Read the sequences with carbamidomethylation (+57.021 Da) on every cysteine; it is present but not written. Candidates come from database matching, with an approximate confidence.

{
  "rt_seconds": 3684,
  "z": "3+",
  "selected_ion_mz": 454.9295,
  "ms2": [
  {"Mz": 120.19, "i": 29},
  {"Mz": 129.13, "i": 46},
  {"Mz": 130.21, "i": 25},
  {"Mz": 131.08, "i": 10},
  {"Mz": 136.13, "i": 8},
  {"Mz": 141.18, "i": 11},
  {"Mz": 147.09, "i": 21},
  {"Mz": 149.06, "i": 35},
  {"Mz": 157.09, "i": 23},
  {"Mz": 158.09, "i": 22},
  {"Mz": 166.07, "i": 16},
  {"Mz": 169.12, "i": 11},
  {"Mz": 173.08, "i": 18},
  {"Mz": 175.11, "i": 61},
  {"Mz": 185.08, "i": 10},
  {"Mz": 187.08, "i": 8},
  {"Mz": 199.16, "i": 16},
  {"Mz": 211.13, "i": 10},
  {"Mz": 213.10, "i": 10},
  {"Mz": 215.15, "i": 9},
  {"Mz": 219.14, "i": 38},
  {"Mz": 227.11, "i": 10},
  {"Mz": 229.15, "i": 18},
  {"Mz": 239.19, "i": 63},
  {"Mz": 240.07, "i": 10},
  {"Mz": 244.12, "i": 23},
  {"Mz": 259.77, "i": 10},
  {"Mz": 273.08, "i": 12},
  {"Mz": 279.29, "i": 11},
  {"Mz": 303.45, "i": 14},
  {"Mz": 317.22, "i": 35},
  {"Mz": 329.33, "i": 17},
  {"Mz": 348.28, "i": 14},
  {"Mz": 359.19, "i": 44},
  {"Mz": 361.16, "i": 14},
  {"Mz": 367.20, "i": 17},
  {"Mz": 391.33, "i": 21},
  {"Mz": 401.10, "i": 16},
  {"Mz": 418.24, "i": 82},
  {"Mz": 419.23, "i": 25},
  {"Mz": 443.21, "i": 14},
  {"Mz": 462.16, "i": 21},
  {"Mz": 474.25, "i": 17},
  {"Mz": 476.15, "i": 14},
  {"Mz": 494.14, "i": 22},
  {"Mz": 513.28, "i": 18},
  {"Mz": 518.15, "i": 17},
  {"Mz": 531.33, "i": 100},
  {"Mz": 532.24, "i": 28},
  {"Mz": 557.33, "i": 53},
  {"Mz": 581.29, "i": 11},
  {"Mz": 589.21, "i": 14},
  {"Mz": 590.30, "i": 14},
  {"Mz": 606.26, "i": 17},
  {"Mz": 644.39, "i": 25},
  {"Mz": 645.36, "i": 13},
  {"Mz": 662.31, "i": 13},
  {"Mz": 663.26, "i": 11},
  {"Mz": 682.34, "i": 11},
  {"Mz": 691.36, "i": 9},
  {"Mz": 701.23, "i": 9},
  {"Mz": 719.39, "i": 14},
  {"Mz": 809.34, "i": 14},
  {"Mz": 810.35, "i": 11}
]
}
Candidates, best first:
* SKFDQLLLTAAR | 0.98
Mods: none
Precursor mass error: -0.0 ppm
Intensity explained: 37%
Bonds covered: 7 of 11
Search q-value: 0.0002
Stretches of unproven order: S1-D4
What each peak is: 120.19 immonium F, 157.09 y1-H2O, 175.11 y1, 229.15 y2-NH3, 317.22 y3, 418.24 y4, 419.23 y4 isotope, 443.21 y8++, 513.28 y5-H2O, 531.33 y5, 532.24 y5 isotope, 589.21 b5-NH3, 606.26 b5, 644.39 y6, 645.36 y6 isotope, 719.39 b6

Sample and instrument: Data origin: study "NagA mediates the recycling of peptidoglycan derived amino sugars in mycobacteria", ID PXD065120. Source species: Mycolicibacterium smegmatis. Recorded for this sample: material: whole cells; medium: Middlebrook 7H9; time: mid-exponential phase (OD600 0.8); genotype: nagA deletion mutant. Protease for the digest: trypsin. Instrument for these spectra: Orbitrap Fusion. Fragment tolerance: 0.5 m/z.